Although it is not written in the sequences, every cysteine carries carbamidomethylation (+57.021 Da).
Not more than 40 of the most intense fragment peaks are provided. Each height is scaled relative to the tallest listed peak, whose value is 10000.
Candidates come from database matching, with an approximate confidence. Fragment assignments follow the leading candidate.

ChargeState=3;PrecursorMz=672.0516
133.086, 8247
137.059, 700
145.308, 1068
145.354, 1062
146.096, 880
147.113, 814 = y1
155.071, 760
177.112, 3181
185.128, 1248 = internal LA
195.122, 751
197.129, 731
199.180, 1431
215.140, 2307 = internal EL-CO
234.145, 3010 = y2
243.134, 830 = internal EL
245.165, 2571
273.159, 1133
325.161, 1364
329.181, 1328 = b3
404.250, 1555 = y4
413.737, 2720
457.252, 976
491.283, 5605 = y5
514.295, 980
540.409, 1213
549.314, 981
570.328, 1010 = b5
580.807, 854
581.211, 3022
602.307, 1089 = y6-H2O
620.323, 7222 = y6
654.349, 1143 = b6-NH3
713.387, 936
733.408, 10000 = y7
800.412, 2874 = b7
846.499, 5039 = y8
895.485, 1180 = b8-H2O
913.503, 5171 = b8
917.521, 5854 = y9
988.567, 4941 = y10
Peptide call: LSQLQTELLAALLESGLSK, 99%
Modifications: none
Chemical formula: C89H156N22O30
Monoisotopic mass: 2013.1358 Da
Error: -1.4 ppm
Cleavages seen: 13 of 18
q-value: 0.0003
Precursor neutral mass: 2013.133 Da

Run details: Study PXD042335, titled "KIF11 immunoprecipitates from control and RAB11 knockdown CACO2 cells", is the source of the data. This one is from Homo sapiens. The sample: strain: Caco2; material: cell lysate immunoprecipitate; genotype: RAB11 knockdown; treatment: anti-KIF11 immunoprecipitation. Proteolysis was carried out with trypsin. The measurements used Q Exactive HF as the mass spectrometer and HCD for fragmentation.